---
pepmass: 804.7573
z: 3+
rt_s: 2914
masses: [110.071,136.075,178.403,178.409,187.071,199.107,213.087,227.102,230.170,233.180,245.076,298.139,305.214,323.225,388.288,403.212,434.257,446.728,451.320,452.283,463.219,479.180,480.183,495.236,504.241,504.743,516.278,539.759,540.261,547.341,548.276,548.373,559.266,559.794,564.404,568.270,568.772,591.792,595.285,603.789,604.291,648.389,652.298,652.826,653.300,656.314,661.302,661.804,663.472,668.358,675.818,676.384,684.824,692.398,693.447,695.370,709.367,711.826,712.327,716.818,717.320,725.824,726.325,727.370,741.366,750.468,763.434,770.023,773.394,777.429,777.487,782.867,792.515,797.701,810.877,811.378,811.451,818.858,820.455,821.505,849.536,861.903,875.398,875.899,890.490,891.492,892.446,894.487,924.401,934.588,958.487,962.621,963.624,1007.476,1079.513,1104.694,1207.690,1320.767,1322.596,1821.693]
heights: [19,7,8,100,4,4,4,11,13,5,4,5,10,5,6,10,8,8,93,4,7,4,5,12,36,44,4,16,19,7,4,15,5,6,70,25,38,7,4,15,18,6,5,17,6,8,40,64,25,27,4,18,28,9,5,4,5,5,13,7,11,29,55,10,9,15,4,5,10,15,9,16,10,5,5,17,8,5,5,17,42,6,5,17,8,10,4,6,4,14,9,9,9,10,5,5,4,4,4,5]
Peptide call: [TMTpro]-FTDHSDAGADELGEVIK[TMTpro] (99%)
Modified residues: a TMTpro tag on the N-terminus and a TMTpro tag on K17 | Molecular formula: C93[13C]14H168N22[15N]4O36 | Theoretical neutral mass: 2411.2466 Da | Mass error: +1.5 ppm | Matched intensity: 50% | Backbone bonds with an ion: 15 of 16 | Protein match: Protein SET (SET, Q01105) | Precursor neutral mass: 2411.250 Da | Cleavage: one end was not made by the enzyme | Order not shown by the fragments: T2-D3
Labelled peaks: 451.32 -> y(1) +K[TMTpro], 564.40 -> y(2) +I, 663.47 -> y(3) +V, 792.52 -> y(4) +E, 849.54 -> y(5) +G, 962.62 -> y(6) +L, 452.28 -> b(1) +[TMTpro]-F, 668.36 -> b(3) +TD, 403.21 -> b(4) 2+ +H, 892.45 -> b(5) +S, 446.73 -> b(5) 2+, 1007.48 -> b(6) +D, 504.24 -> b(6) 2+, 539.76 -> b(7) 2+ +A, 568.27 -> b(8) 2+ +G, 603.79 -> b(9) 2+ +A, 661.30 -> b(10) 2+ +D, 725.82 -> b(11) 2+ +E, 810.88 -> b(13) 2+ +LG, 875.40 -> b(14) 2+ +E, 495.24 -> b(6)-H2O 2+, 559.27 -> b(8)-H2O 2+, 652.30 -> b(10)-H2O 2+, 716.82 -> b(11)-H2O 2+, 110.07 -> imm H, 305.21 -> intact tag, 504.74 -> b(6) 2+ 13C, 540.26 -> b(7) 2+ 13C, 604.29 -> b(9) 2+ 13C, 661.80 -> b(10) 2+ 13C, 717.32 -> b(11)-H2O 2+ 13C, 963.62 -> y(6) 13C

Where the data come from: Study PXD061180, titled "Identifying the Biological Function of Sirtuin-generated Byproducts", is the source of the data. The sample derives from Homo sapiens. Experimental condition: strain: HCT116; material: cell lysate; extract: soluble fraction after 48-58 °C heat gradient; multiplexed treatments: water control, O-acetyl-ADP-ribose, ADP-ribose, nicotinamide, NAD, AMP (1 mM each). Protein cleavage by trypsin. Mass spectrometer: Orbitrap Fusion Lumos. Fragmentation method: HCD.